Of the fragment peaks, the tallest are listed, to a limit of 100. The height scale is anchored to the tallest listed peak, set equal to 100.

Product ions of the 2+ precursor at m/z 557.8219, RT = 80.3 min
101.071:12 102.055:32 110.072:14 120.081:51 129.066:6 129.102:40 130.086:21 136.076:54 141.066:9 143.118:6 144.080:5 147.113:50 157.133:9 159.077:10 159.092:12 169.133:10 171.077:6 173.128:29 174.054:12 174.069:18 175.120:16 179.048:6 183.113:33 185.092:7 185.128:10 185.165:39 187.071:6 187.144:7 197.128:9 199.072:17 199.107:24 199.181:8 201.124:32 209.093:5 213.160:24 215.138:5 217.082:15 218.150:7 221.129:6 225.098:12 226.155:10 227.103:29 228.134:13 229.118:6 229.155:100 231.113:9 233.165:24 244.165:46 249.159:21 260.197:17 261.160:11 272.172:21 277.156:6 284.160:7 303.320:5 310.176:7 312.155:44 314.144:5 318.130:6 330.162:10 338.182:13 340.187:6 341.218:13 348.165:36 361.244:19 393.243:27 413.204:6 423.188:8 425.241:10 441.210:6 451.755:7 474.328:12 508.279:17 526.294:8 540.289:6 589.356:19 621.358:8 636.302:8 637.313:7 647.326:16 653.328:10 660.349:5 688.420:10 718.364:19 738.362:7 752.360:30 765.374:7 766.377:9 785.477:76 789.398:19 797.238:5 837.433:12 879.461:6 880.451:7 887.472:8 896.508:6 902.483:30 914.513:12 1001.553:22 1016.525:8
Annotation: 102.055 imm E, 129.102 y1-H2O+, 130.086 y1-NH3+, 147.113 y1+, 173.128 a2+, 183.113 b2-H2O+, 201.124 b2+, 260.197 y2+, 312.155 b3-H2O+, 361.244 y3+, 393.243 y7++, 413.204 internal SEPV, 425.241 internal PVDI, 474.328 y4+, 508.279 b5-H2O+, 589.356 y5+, 688.420 y6+, 785.477 y7+, 837.433 b8-H2O+, 896.508 y8-H2O+, 914.513 y8+, 1001.553 y9+
Peptide call: LSEPVDITIK
Match confidence: high, 99%
Other contenders: -
Molecular formula: C50H87N11O17
Theoretical neutral mass: 1113.6281 Da
Mass error: +1.0 ppm
Intensity explained: 33%
Backbone bonds with an ion: 9 of 9
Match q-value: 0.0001
Neutral mass: 1113.629 Da

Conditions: Enzyme used for proteolysis: trypsin. The fragmentation method was HCD.